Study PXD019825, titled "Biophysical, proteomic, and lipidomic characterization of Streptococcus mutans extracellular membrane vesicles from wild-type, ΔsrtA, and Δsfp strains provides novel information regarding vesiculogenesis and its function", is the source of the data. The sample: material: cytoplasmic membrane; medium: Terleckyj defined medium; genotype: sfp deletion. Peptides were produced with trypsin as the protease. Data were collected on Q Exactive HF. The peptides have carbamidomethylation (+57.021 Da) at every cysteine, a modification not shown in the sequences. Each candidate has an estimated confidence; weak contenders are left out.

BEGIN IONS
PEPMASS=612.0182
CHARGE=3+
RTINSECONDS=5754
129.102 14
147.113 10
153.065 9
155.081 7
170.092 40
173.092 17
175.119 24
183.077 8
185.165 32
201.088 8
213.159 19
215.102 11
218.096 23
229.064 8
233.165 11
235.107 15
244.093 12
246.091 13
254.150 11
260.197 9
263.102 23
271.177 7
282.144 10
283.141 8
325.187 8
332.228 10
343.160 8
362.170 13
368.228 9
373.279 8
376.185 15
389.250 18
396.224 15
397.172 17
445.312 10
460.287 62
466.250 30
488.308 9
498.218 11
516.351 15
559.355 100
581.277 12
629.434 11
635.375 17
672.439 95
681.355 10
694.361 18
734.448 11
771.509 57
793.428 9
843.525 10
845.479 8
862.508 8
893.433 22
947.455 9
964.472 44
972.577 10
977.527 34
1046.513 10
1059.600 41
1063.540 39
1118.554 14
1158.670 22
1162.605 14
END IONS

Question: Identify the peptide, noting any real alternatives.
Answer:
* APNLPTSPDAVVIVATIR	99%

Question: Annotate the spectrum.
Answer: internal AT-H2O 155.081, internal AT 173.092, y1 175.119, internal VI-CO 185.165, internal VI 213.159, y2-NH3 271.177, b3 283.141, internal PNL 325.187, a4 368.228, y3 389.250, b4 396.224, y4 460.287, internal PTSPD 498.218, y5 559.355, y6 672.439, b7 681.355, y7 771.509, b9 893.433, b10 964.472, b11-NH3 1046.513, b11 1063.540, b12 1162.605
Looks chimeric with: EGLMTTIHAYTGDQMVLDGPHR [z=4] - y4 466.250, y5 581.277, y6 694.361, y7 793.428